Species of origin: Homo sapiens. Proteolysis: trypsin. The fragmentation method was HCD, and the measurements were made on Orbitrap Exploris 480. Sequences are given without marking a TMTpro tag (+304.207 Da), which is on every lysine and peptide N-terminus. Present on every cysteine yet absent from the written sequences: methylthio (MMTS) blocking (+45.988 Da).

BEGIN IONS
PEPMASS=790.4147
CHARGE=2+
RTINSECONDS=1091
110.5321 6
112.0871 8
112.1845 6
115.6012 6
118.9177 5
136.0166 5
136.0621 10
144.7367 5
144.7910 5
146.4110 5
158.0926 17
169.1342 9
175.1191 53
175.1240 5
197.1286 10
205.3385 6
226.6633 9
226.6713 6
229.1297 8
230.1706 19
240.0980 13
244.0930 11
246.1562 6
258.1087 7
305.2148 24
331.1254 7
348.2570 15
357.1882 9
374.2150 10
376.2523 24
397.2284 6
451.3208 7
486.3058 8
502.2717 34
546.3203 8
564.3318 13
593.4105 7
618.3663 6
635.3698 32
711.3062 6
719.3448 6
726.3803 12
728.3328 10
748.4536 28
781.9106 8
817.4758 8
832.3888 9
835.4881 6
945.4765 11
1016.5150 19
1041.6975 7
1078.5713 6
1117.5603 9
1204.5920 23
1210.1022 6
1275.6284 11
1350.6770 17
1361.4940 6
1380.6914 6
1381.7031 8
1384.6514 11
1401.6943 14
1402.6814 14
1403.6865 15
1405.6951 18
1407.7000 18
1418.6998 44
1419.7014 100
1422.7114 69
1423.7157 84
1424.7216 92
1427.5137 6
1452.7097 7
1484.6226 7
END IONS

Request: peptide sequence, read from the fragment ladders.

Precursor m/z 790.4147, charge 2+, neutral mass 1578.815 Da.

y series, C-terminal residue first, counted from water plus a proton (19.018):
y1 175.1191: +156.1013 = R
y2 246.1562: +71.0371 = A
y3 374.2150: +128.0588 = Q
y4 502.2717: +128.0567 = Q
y ion 832.3888: +330.1171 = a gap of unknown composition
y ion 945.4765: +113.0877 = L/I
y ion 1016.5150: +71.0385 = A
y ion 1117.5603: +101.0453 = T
y ion 1204.5920: +87.0317 = S
What is left from the last y ion to MH+: 375.23 = A with the terminal +304.21

b series read N-terminus first; origin at a proton (1.007):
b1 376.2523: +375.2450 = A with the terminal +304.21
b3 564.3318: +188.0795 = possibly G + M, or S + T
b4 635.3698: +71.0380 = A
b5 748.4536: +113.0838 = L/I
b6 835.4881: +87.0345 = S
b8 1078.5713: +243.0832 = possibly D + Q, or E + N, or G + W

The steps fix ASTALS[gap 243.0832]QQAR, where a mass stands for residues that they leave open. Each L may be isoleucine.

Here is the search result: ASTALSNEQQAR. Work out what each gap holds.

The gap of 243.0832 is NE, calculated 243.086.
Calculated mass 1578.829 Da; observed 1578.815 Da.

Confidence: confident, 99%
Peak assignments:
mz,ion
112.0871,imm. R-NH3
158.0926,y1-NH3
175.1191,y1
229.1297,y2-NH3
246.1562,y2
305.2148,intact tag
331.1254,SNE internal
348.2570,a1
357.1882,y3-NH3
374.2150,y3
376.2523,b1
502.2717,y4
546.3203,b3-H2O
564.3318,b3
635.3698,b4
728.3328,y6-NH3
748.4536,b5
781.9106,precursor-NH3^2
817.4758,b6-H2O
832.3888,y7
835.4881,b6
945.4765,y8
1016.5150,y9
1078.5713,b8
1117.5603,y10
1204.5920,y11